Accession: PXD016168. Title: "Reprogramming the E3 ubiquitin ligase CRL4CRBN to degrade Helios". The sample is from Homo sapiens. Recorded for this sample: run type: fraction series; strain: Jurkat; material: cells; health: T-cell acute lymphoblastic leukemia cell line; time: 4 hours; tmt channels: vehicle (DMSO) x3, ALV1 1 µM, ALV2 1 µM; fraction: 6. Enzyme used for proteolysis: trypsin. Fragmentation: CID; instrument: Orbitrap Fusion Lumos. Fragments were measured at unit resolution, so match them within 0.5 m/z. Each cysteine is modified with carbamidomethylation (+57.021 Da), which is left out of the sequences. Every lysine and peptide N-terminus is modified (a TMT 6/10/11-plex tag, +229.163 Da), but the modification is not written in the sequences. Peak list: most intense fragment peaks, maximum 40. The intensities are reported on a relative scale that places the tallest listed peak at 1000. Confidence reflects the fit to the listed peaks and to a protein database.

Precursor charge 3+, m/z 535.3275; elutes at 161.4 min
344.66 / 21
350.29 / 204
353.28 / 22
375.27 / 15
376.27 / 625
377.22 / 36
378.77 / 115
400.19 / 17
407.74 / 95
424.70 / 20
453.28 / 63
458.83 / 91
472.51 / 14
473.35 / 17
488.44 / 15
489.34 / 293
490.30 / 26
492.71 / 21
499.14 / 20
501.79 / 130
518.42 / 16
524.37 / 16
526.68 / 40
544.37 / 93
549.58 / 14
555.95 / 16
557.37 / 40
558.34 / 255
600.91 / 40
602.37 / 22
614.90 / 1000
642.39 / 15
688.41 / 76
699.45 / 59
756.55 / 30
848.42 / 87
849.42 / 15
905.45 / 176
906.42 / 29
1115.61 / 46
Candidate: TILMCGPLIK (prob. 99%)
PTMs: only the fixed ones
Formula: C67[13C]8H132N14[15N]2O17S2
Precursor mass error: -0.0 ppm
Matched intensity: 88%
Cleavages seen: 7 of 9
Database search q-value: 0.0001
Stretches of unproven order: T1-L3
Peak assignments:
344.66 b_4(2+)
350.29 y_4(2+)
376.27 y_1
377.22 y_1 13C
378.77 y_5(2+)
424.70 b_5(2+)
453.28 b_6(2+)
458.83 y_6(2+)
489.34 y_2
490.30 y_2 13C
492.71 b_7-H2O(2+)
501.79 b_7(2+)
557.37 b_3
558.34 b_8(2+)
602.37 y_3
614.90 b_9(2+)
688.41 b_4
699.45 y_4
756.55 y_5
848.42 b_5
849.42 b_5 13C
905.45 b_6
906.42 b_6 13C
1115.61 b_8